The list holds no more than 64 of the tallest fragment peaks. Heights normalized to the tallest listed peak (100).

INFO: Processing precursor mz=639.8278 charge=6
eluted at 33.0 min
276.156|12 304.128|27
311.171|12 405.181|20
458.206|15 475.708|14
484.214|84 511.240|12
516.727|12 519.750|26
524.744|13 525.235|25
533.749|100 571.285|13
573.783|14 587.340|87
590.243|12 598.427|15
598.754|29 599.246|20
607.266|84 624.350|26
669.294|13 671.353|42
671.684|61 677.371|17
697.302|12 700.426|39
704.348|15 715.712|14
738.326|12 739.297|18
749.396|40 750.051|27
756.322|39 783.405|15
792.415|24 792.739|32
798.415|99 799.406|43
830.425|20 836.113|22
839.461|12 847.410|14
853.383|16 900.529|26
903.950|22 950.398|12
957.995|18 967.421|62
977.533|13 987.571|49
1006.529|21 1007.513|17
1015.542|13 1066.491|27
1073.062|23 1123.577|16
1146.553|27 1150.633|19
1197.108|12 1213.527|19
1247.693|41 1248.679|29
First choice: NGDRPESPNVM(+15.99)IIFTDGGTHKSSKPYSTVLPTLEK picked at isotope +2
Posterior probability: 0.99
Chemical formula: C167H267N45O56S; Share of listed intensity explained: 64%; Bonds covered: 18 of 34
Marked peaks: 276.156 = y2+ | 311.171 = internal-PNV | 458.206 = internal-PNVM(+15.99) | 484.214 = b9++ | 524.744 = b10-H2O++ | 525.235 = b10-NH3++ | 533.749 = b10++ | 587.340 = y5+ | 598.754 = b11-NH3++ | 607.266 = b11++ | 624.350 = y11++ | 669.294 = b6+ | 677.371 = y19+++ | 700.426 = y6+ | 715.712 = y20+++ | 738.326 = b7-H2O+ | 739.297 = b7-NH3+ | 749.396 = y21+++ | 756.322 = b7+ | 798.415 = y22+++ | 836.113 = y23+++ | 853.383 = b8+ | 900.529 = y8+ | 950.398 = b9-NH3+ | 967.421 = b9+ | 987.571 = y9+ | 1015.542 = y19++ | 1066.491 = b10+ | 1073.062 = y20++ | 1123.577 = y21++ | 1150.633 = y10+ | 1197.108 = y22++ | 1213.527 = b11+ | 1247.693 = y11+

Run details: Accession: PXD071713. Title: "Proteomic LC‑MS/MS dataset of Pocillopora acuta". Taxon: Pocillopora acuta. The sample: material: whole larvae (pool of 10); time: planula larva. Digestion: trypsin. Data were collected with HCD fragmentation on Q Exactive HF.